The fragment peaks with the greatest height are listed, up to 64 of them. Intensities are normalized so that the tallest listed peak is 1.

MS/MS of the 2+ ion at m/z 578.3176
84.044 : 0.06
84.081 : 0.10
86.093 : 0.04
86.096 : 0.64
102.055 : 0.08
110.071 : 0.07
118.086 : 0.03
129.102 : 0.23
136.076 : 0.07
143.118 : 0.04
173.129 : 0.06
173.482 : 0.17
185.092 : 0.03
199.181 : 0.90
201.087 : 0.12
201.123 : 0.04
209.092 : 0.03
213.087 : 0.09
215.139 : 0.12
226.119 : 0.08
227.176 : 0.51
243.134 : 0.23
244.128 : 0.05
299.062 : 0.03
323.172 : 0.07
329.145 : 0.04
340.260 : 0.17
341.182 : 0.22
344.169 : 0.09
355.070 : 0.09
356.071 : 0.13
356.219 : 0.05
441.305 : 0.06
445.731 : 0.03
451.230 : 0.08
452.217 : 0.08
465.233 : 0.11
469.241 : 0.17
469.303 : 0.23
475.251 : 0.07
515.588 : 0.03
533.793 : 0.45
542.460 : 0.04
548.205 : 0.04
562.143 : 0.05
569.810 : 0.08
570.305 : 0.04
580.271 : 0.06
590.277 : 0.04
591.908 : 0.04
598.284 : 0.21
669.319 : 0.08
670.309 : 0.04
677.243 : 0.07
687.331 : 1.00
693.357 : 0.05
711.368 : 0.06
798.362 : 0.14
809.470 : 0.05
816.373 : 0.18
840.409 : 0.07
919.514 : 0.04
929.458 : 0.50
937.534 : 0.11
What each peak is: 687.331 y6, 199.181 a2, 86.096 L/I immonium, 227.176 b2, 929.458 y8, 533.793 b9++, 469.303 b4, 243.134 LE internal, 341.182 PDK internal, 598.284 PDKQE internal, 816.373 y7, 469.241 PDKQ internal, 340.260 b3, 798.362 y7-H2O, 215.139 LE-CO internal, 201.087 y2-H2O, 465.233 y8++, 937.534 b8, 84.081 K-NH3 immonium, 344.169 y6++, 213.087 PD internal, 102.055 E immonium, 669.319 y6-H2O, 475.251 y4, 84.044 E-H2O immonium, 441.305 a4, 244.128 DK internal, 356.219 ILE internal, 809.470 b7, 329.145 y3-H2O, 670.309 y6-NH3, 590.277 y5, 185.092 PD-CO internal
Peptide call: LILEPDKQEA (near certain)
Modified residues: none; Elemental formula: C51H86N12O18; Theoretical neutral mass: 1154.6183 Da; Explained intensity: 77%; Backbone bonds with an ion: 8 of 9; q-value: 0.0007; From protein: Eukaryotic translation initiation factor 3 subunit M (EIF3M, Q7L2H7); Position in protein: 72-81; Species: Homo sapiens; Measured neutral mass: 1154.621 Da; Residues whose order the peaks leave open: none

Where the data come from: Material from Homo sapiens was analysed. Sample conditions: run type: fraction series; strain: SK-N-MC expressing HLA-A*02:01; material: cells; health: Ewing sarcoma; treatment: interferon gamma; dose: 100 IU/mL; time: 24 h; extract: HLA class I peptides (bb7.2 immunoprecipitation); fraction: 5. The workflow contained no protease digestion step. The mass spectrometer used was Orbitrap Fusion, with HCD as the fragmentation method.